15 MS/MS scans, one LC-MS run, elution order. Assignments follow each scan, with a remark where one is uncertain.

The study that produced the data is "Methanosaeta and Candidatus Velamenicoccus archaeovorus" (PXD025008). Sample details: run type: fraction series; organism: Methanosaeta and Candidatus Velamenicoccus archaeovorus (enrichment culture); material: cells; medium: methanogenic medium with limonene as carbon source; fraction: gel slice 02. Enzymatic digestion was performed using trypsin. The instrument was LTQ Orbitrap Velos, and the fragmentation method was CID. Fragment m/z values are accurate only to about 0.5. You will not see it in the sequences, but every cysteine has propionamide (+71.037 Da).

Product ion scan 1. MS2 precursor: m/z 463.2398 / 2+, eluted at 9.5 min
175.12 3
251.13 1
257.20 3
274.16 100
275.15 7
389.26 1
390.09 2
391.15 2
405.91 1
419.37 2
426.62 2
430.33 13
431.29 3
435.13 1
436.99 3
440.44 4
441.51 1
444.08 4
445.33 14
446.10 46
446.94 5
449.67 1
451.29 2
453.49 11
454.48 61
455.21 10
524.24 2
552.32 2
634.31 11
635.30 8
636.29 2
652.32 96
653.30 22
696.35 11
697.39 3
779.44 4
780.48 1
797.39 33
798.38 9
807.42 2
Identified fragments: 175.12 y1 | 274.16 y2 | 389.26 y3 | 696.35 y6 | 797.39 y7 | 652.32 b6 | 257.20 y2-NH3 | 779.44 y7-H2O | 634.31 b6-H2O | 454.48 precursor-H2O^2+ | 455.21 precursor-NH3^2+ | 653.30 b6 isotope | 697.39 y6 isotope | 780.48 y7-H2O isotope | 798.38 y7 isotope
Call: KTGSYDVR (0.98)
Elemental formula: C39H64N12O14
Precursor error: -1.6 ppm
Matched intensity: 72%

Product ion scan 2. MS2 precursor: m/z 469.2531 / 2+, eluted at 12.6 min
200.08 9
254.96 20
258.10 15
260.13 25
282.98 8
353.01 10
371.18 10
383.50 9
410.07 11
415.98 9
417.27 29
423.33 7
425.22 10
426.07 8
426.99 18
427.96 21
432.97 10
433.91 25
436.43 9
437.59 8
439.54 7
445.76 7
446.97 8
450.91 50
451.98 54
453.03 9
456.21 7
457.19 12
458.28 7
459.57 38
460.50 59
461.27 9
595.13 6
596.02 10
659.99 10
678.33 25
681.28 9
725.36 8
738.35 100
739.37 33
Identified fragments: 260.13 y2 | 681.28 y5 | 738.35 y6 | 433.91 y7^2+ | 200.08 b2 | 678.33 b6 | 371.18 y3-H2O | 460.50 precursor-H2O^2+ | 739.37 y6 isotope
Call: AKGYEELK (0.70)

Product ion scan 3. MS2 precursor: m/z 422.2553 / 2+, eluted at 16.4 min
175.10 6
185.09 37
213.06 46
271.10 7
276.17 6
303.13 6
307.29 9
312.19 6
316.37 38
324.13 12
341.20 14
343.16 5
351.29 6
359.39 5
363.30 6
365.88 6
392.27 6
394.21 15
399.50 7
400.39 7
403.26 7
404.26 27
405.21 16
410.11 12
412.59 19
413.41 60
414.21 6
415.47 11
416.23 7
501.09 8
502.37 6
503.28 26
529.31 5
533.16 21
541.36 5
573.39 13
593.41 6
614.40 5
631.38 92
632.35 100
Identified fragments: 175.10 y1 | 303.13 y2 | 416.23 y3 | 503.28 y4 | 631.38 y5 | 316.37 y5^2+ | 213.06 b2 | 341.20 b3 | 541.36 b5 | 614.40 y5-NH3 | 307.29 y5-H2O^2+ | 324.13 b3-NH3 | 185.09 a2 | 413.41 precursor-H2O^2+
Call: IVQSLQR (0.95)
Elemental formula: C36H66N12O11
Precursor error: -1.6 ppm
Matched intensity: 52%

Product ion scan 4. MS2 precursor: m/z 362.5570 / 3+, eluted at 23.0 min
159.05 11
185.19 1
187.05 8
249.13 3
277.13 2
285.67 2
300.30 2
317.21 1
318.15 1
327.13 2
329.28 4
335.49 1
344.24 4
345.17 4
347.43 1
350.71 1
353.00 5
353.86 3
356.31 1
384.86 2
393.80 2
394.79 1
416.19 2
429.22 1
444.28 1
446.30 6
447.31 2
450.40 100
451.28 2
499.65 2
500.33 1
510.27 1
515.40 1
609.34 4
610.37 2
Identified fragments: 329.28 y6^2+ | 393.80 y7^2+ | 450.40 y8^2+ | 187.05 b2 | 300.30 b3 | 159.05 a2
Call: SVIEIKPTAK (0.90)
Elemental formula: C49H88N12O15
Precursor error: -0.0 ppm
Matched intensity: 67%

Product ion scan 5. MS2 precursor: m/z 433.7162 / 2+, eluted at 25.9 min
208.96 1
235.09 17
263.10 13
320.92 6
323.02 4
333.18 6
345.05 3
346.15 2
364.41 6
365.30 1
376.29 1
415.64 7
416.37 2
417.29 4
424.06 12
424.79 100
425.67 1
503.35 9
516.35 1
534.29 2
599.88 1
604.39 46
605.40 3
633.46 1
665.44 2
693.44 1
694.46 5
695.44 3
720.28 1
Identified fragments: 333.18 y3 | 503.35 y5 | 604.39 y6 | 263.10 b2 | 534.29 b5 | 417.29 b4-H2O | 235.09 a2 | 424.79 precursor-H2O^2+ | 605.40 y6 isotope
Call: DFTAVGEK (0.85)
Elemental formula: C38H59N9O14
Precursor error: -0.3 ppm
Matched intensity: 76%

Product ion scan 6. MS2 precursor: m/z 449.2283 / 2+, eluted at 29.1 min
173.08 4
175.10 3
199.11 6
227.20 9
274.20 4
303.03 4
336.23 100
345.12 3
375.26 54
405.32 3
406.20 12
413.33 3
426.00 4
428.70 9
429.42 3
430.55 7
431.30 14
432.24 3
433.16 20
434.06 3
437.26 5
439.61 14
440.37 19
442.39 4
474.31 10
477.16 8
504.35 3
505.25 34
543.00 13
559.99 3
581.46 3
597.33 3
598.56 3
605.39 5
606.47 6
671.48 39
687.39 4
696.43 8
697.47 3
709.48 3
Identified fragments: 175.10 y1 | 274.20 y2 | 375.26 y3 | 474.31 y4 | 605.39 y5 | 406.20 b3-H2O | 505.25 b4-H2O | 440.37 precursor-H2O^2+
Call: EYMVTVR (0.90)
Elemental formula: C39H64N10O12S
Precursor error: -0.6 ppm
Matched intensity: 31%

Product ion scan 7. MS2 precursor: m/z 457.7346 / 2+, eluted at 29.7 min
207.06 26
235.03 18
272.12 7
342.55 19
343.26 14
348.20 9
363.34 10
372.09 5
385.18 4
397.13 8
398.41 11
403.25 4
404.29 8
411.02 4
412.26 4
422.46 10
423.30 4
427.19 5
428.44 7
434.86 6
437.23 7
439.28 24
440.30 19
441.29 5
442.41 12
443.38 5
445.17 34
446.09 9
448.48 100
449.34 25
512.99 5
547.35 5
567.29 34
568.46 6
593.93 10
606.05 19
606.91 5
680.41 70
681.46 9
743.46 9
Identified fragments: 404.29 y4 | 567.29 y5 | 680.41 y6 | 235.03 b2 | 348.20 b3 | 207.06 a2 | 448.48 precursor-H2O^2+ | 568.46 y5 isotope | 681.46 y6 isotope
Call: SFIYGAEK (0.75)

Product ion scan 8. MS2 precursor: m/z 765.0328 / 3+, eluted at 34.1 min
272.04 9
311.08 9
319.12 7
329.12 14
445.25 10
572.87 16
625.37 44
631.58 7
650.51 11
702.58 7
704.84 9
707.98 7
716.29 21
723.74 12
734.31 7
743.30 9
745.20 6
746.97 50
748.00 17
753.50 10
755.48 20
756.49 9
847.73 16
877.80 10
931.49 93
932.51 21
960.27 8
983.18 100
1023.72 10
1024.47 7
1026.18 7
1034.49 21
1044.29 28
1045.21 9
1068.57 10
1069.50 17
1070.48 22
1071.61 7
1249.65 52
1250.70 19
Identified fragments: none made
Call: unassigned

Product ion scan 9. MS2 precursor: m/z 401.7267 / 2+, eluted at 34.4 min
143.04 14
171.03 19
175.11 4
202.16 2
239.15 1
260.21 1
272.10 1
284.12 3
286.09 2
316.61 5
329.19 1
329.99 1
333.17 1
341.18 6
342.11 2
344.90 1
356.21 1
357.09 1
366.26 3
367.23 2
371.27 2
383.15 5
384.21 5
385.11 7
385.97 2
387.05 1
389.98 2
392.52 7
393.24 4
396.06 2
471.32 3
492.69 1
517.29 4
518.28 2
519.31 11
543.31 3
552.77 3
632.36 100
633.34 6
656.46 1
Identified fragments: 517.29 y4 | 632.36 y5 | 316.61 y5^2+ | 366.26 y6^2+ | 171.03 b2 | 286.09 b3 | 143.04 a2 | 518.28 y4 isotope | 633.34 y5 isotope
Call: AVDIWAK (0.55)

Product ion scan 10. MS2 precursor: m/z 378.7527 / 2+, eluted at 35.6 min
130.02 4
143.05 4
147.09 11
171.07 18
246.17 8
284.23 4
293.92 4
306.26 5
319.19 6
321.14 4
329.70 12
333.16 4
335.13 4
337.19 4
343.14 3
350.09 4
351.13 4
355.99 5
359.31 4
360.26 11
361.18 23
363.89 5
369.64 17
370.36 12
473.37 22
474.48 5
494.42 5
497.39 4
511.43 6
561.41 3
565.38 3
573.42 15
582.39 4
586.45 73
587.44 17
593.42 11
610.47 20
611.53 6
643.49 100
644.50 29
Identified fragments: 147.09 y1 | 246.17 y2 | 359.31 y3 | 473.37 y4 | 586.45 y5 | 643.49 y6 | 171.07 b2 | 284.23 b3 | 511.43 b5 | 610.47 b6 | 494.42 b5-NH3 | 593.42 b6-NH3 | 369.64 precursor-H2O^2+ | 474.48 y4 isotope | 587.44 y5 isotope | 611.53 b6 isotope | 644.50 y6 isotope
Call: LGLNIVK (0.95)
Elemental formula: C35H65N9O9
Precursor error: +0.4 ppm
Matched intensity: 70%

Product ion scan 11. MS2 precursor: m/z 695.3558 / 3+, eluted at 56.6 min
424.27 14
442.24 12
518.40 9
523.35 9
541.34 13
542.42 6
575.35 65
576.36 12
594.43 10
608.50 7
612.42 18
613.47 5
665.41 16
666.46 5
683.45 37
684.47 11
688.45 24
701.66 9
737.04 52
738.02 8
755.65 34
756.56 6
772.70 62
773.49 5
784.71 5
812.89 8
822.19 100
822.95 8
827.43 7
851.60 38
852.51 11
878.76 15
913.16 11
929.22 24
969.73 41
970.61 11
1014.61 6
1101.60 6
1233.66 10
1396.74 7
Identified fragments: none made
Call: unknown

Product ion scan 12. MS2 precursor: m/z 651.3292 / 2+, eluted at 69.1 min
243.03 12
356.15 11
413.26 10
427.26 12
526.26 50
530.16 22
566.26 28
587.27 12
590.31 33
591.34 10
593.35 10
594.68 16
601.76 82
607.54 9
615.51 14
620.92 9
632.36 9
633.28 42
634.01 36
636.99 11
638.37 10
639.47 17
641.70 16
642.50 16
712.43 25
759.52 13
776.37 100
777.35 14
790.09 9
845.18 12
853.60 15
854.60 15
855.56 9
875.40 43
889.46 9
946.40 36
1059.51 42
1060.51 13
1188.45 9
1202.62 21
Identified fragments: none made
Call: unassigned

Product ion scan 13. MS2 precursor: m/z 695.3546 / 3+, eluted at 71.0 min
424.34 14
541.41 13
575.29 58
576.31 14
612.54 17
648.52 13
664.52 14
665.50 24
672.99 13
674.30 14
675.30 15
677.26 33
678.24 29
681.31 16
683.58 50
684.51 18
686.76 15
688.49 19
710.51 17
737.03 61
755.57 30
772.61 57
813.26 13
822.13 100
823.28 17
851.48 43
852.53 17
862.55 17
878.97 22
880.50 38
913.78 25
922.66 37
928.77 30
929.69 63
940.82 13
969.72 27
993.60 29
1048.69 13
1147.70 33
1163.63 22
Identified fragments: none made
Call: unidentified

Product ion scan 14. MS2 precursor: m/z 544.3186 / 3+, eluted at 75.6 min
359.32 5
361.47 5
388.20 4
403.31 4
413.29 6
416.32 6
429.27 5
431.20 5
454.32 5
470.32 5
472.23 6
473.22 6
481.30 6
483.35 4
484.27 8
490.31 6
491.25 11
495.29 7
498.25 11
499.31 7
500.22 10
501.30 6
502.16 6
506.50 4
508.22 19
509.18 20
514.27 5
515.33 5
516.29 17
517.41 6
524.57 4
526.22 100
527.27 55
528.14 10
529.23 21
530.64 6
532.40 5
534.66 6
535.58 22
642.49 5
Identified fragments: 359.32 y3 | 416.32 y4 | 529.23 y5 | 642.49 y6 | 484.27 b4
Call: QIEINIDYILGLVK (0.85)
Elemental formula: C76H127N17O22
Precursor error: -0.1 ppm
Matched intensity: 10%

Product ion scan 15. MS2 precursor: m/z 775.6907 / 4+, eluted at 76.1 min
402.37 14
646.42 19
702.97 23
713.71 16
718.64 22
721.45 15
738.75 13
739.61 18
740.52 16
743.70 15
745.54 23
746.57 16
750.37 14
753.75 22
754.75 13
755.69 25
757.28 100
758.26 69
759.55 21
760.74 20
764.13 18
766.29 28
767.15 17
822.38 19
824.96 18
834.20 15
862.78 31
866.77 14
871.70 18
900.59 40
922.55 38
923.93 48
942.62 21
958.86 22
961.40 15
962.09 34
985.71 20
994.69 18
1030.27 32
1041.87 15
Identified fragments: 402.37 y4 | 871.70 y8 | 942.62 y9 | 1041.87 y10 | 755.69 y15^2+ | 958.86 y29^3+ | 994.69 b20^2+ | 1030.27 b21^2+ | 985.71 b20-H2O^2+
Call: IITTPHLGASTAEAQVNVALAVADQILAIAK (0.90)
Elemental formula: C138H235N37O43
Precursor error: -0.1 ppm
Matched intensity: 19%